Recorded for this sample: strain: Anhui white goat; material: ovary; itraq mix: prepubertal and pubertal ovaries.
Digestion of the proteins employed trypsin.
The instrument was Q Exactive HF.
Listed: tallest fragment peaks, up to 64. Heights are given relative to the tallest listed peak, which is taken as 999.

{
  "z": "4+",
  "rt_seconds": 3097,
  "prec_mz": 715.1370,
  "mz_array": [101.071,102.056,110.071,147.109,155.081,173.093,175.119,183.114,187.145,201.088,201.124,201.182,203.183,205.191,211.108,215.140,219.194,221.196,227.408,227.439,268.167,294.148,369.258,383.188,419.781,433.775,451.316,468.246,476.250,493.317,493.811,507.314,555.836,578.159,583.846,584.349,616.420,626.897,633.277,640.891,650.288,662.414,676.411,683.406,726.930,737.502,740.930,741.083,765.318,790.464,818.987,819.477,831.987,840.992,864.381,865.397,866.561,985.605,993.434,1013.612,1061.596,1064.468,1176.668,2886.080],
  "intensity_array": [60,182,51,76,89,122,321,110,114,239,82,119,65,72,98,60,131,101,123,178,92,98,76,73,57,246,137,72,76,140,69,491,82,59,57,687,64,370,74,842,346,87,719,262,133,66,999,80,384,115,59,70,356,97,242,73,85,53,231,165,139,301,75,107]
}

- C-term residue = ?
  R = arginine.

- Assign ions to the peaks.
  175.119 [y1]; 476.250 [y4]; 650.288 [y5]; 765.318 [y6]; 864.381 [y7]; 993.434 [y8]; 1064.468 [y9]; 737.502 [b1]; 369.258 [b1++]; 866.561 [b2]; 433.775 [b2++]; 1013.612 [b3]; 507.314 [b3++]; 555.836 [b4++]; 584.349 [b5++]; 640.891 [b6++]; 676.411 [b7++]; 740.930 [b8++]; 790.464 [b9++]; 840.992 [b10++]; 633.277 [y5-NH3]; 831.987 [b10-H2O++]; 985.605 [a3]; 155.081 [int PG]; 173.093 [int TA]; 183.114 [int VT-H2O]; 187.145 [int TI-CO]; 201.124 [int VT]; 215.140 [int TI]; 468.246 [int PGLAE]; 102.056 [imm E]

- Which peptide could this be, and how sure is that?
  #1 [iTRAQ8plex]-K[iTRAQ8plex]EFPGLAEVTIAEVDC[Propionamide]TAER | very likely, 90%

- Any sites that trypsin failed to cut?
  The enzyme failed to cut after K1, giving a count of 1.

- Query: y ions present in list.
  y1, y4, y5, y6, y7, y8 and y9.

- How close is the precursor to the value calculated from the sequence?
  The deviation from the calculated m/z of 715.1361 is +1.3 ppm.